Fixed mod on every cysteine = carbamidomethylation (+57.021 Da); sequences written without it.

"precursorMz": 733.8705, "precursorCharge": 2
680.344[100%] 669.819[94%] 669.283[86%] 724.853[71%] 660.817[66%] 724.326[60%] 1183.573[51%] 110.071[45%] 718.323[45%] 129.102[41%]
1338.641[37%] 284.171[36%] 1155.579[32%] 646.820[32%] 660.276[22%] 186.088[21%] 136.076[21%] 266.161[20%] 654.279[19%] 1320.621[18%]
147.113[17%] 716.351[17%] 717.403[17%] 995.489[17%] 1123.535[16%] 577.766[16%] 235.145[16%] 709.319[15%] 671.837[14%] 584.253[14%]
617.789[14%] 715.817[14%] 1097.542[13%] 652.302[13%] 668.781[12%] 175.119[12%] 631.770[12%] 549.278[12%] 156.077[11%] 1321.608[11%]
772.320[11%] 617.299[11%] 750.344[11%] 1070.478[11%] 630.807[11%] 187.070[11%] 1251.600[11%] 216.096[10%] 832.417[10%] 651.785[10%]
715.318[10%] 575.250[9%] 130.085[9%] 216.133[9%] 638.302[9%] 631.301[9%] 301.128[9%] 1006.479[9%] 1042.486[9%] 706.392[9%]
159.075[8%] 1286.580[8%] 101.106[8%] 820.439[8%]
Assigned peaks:
101.106 → a1
110.071 → immonium H
129.102 → y1-H2O
130.085 → y1-NH3
136.076 → immonium Y
147.113 → y1
186.088 → internal NA
216.096 → internal SQ
216.133 → b2
266.161 → y2-H2O
284.171 → y2
617.299 → b5-H2O
617.789 → y10-NH3(2+)
652.302 → b11-NH3(2+)
660.817 → b11(2+)
669.819 → y11(2+)
724.853 → parent-H2O(2+)
772.320 → b6
832.417 → y7
995.489 → y8
1042.486 → a9
1070.478 → b9
1123.535 → y9
1155.579 → a10
1183.573 → b10
1251.600 → y10
1320.621 → b11
1321.608 → y11-NH3
1338.641 → y11
Peptide call: KSQQYDLNALHK, carrying a sodium ion in place of a proton (+21.982 Da) at an undetermined site
Posterior probability: 0.90
Measured neutral mass: 1465.726 Da

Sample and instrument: Organism of origin: Homo sapiens. Hypotonic sperm lysis, reduction/alkylation, HCl acid extraction and TCA precipitation of protamines; SDS-PAGE protamine 1/2 bands digested with trypsin, chymotrypsin or elastase; nanoLC C18 30 min gradient, Orbitrap Fusion Lumos data-dependent MS/MS. Experimental condition: material: sperm; extract: acid-extracted protamines, gel bands of protamine 1 and 2. Protease: trypsin. Spectra from Orbitrap Fusion Lumos.